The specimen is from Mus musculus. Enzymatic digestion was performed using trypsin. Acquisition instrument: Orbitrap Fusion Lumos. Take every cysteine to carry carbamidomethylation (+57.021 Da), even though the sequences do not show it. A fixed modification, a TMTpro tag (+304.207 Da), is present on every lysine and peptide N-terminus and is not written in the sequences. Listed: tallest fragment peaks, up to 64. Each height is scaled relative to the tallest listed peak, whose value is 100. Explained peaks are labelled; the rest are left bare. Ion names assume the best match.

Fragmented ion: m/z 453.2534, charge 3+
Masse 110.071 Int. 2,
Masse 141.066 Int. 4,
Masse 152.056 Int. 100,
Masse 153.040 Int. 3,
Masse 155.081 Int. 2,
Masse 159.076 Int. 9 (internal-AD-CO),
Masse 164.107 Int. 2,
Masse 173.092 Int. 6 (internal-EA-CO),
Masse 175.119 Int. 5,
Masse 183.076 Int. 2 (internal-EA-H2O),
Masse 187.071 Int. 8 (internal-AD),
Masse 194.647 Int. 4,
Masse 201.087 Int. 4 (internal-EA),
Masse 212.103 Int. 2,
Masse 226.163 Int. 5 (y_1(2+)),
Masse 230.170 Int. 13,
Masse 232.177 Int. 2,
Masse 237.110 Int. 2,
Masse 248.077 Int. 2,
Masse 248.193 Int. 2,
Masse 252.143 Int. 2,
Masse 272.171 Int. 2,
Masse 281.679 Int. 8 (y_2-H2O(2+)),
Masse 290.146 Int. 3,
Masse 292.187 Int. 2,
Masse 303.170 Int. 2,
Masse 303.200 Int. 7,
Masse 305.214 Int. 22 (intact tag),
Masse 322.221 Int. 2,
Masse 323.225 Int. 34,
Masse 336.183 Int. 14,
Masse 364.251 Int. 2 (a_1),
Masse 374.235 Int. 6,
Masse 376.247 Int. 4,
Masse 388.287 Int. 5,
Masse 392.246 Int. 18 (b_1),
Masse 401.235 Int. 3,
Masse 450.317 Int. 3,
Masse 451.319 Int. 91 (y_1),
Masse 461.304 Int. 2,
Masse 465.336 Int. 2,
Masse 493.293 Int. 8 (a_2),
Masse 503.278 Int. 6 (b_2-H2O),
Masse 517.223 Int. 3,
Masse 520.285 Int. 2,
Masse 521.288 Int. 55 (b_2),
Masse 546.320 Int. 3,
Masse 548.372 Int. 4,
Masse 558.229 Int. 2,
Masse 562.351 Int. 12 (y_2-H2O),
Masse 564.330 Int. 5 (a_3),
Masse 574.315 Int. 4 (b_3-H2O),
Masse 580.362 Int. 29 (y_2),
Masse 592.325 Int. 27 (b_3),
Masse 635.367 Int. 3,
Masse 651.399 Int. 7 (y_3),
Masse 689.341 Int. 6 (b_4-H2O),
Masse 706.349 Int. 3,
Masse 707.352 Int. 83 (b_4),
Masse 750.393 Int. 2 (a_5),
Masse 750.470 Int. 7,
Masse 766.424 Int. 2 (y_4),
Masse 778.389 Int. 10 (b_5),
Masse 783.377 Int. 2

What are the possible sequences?
SEADAEK (prob. 0.98)

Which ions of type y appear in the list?
y1, y2, y3 and y4.

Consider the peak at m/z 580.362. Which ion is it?
The ion at m/z 580.362 is y_2, corresponding to the last 2 residues (EK), charge 1+.

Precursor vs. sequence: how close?
The calculated value is m/z 453.2533, and the resulting error is +0.1 ppm.

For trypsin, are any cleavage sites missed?
No missed cleavages.